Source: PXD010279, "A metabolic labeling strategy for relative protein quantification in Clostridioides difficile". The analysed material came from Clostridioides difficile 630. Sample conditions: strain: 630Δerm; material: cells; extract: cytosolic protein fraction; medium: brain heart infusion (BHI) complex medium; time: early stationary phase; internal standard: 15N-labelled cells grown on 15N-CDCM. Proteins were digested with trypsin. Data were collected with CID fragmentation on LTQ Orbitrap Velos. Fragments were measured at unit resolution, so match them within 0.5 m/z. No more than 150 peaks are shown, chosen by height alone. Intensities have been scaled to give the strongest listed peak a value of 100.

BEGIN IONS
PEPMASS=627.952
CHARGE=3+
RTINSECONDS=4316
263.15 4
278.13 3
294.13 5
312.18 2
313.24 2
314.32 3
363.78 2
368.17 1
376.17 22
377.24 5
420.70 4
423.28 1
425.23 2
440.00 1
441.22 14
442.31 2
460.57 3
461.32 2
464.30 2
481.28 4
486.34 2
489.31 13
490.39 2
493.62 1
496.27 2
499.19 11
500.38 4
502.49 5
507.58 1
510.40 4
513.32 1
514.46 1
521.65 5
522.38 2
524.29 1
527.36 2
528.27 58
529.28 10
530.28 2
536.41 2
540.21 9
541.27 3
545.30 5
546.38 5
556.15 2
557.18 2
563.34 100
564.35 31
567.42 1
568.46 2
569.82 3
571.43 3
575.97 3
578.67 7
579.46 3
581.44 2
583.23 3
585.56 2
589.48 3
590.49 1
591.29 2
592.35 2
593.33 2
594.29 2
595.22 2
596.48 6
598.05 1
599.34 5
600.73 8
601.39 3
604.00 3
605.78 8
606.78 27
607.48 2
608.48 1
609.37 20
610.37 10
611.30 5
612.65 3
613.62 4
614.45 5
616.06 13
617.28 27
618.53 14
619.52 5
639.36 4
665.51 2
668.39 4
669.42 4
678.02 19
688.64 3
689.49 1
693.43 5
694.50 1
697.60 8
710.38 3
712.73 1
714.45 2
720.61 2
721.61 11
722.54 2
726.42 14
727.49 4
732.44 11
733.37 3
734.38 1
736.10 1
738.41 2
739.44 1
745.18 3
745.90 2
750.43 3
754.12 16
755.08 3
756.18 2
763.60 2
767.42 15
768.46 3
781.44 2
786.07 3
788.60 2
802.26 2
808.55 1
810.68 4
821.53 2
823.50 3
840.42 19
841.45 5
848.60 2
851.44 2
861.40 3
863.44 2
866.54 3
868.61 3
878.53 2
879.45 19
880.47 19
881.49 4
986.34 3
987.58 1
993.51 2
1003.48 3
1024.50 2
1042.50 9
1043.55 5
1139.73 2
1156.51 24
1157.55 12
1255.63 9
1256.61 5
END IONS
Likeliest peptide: M(ox)DILGADFYNVVSM(diox)MK
Probability: 0.65
Close rivals: M(ox)DILGADFYNVVSMM(diox)K (0.25)
Measured neutral mass: 1880.834 Da
Matched peaks under the best match:
263.15,b2
278.13,y2
376.17,b3
377.24,b3 iso1
441.22,y3
442.31,y3 iso1
489.31,b4
490.39,b4 iso1
528.27,y4
529.28,y4 iso1
599.34,b6-H2O
609.37,y5-H2O
610.37,y5-H2O iso1
617.28,b6
678.02,b12 2+
721.61,b13 2+
726.42,y6
727.49,y6 iso1
732.44,b7
733.37,b7 iso1
754.12,y13 2+
840.42,y7
841.45,y7 iso1
861.40,b8-H2O
879.45,b8
1003.48,y8
1042.50,b9
1043.55,b9 iso1
1156.51,b10
1157.55,b10 iso1
1255.63,b11
1256.61,b11 iso1